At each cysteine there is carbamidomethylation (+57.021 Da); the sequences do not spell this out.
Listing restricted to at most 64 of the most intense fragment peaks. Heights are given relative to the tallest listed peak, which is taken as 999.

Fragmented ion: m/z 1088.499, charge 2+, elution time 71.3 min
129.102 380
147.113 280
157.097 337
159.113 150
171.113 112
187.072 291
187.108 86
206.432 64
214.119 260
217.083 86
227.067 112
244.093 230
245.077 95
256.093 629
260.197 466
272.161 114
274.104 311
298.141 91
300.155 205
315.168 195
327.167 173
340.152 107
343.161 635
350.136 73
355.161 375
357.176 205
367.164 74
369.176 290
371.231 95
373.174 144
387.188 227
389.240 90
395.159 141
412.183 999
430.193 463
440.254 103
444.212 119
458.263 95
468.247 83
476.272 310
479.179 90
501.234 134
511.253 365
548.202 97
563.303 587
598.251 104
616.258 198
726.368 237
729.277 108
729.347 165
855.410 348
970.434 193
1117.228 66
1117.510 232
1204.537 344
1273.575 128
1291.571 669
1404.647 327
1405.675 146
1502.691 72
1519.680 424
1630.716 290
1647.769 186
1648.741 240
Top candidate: (carb)-LGESVQDLSSFDEYSSELK, probability 99%
Elemental formula: C93H142N22O38; Protein: V-type proton ATPase subunit H (ATP6V1H, Q9UI12); Protein positions: 342-360
Labelled peaks: {"y1 +K": 147.113, "y2 +L": 260.197, "y3 +E": 389.240, "y4 +S": 476.272, "y5 +S": 563.303, "y6 +Y": 726.368, "y7 +E": 855.410, "y8 +D": 970.434, "y9 +F": 1117.510, "y10 +S": 1204.537, "y11 +S": 1291.571, "y12 +L": 1404.647, "y13 +D": 1519.680, "b1 +(carb)-L": 157.097, "b2 +G": 214.119, "b3 +E": 343.161, "b4 +S": 430.193, "y3-H2O": 371.231, "y4-H2O": 458.263, "y14-NH3": 1630.716, "b4-H2O": 412.183, "b5-H2O": 511.253, "a1": 129.102, "a3": 315.168, "internal SV-CO": 159.113, "internal GE": 187.072, "internal SV": 187.108, "internal ES": 217.083, "internal DE-H2O": 227.067, "internal QD": 244.093, "internal DE": 245.077, "internal GES-H2O": 256.093, "internal GES": 274.104, "internal SFD": 350.136, "internal QDL": 357.176, "internal GESV": 373.174, "internal ESVQ": 444.212, "internal SFDE": 479.179}

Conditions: Origin (species): Homo sapiens. Recorded for this sample: clinical group: histologically normal; time: adult; material: monocytes; extract: basic reversed-phase peptide fractionation; method: basic reversed-phase fractionation, LTQ Orbitrap Elite; fraction: 17. Digestion enzyme: trypsin. The fragmentation method was HCD.